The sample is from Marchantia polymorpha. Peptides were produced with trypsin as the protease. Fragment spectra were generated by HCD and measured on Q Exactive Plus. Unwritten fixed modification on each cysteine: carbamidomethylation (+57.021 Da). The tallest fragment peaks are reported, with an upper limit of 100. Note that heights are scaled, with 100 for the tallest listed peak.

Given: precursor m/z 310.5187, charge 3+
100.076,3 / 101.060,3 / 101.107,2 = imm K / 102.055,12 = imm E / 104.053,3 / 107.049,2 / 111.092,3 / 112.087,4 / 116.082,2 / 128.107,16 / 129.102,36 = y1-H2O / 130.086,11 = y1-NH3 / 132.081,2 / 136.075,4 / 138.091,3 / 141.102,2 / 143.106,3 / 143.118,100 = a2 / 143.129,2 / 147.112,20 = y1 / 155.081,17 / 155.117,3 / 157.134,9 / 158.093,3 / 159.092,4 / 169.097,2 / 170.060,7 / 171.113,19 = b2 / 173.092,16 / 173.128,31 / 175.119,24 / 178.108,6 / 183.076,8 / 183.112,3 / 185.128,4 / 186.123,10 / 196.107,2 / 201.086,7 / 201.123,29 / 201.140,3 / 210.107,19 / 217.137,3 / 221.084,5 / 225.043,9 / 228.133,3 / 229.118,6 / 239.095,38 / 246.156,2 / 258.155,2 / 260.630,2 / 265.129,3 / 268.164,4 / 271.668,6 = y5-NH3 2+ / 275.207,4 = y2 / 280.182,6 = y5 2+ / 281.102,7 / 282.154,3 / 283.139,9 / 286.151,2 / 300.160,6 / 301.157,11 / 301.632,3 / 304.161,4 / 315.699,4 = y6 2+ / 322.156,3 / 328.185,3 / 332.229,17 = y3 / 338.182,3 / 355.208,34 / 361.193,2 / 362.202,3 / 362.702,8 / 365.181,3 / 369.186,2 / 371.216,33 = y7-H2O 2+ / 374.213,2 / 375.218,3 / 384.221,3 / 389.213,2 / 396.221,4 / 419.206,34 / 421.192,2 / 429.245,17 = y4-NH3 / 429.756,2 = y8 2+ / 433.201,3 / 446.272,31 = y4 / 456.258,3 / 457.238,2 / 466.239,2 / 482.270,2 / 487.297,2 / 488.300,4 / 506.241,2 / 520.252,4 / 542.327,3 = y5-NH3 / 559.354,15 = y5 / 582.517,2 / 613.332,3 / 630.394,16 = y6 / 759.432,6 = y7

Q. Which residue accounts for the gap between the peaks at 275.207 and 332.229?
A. Taking the difference yields 57.022, in agreement with glycine (G), residue mass 57.021.

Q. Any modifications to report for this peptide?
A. None to report.

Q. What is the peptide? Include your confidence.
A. AVEALNGKK, probability 99%

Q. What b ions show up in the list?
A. b2.

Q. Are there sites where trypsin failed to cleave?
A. Total missed: 1 (after K8).

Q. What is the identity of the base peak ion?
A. For m/z 143.118, the assignment is a2: the first 2 residues (AV), charge 1+, minus CO.

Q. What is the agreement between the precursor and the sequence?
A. The mass error is +0.1 ppm, as the calculated m/z is 310.5187.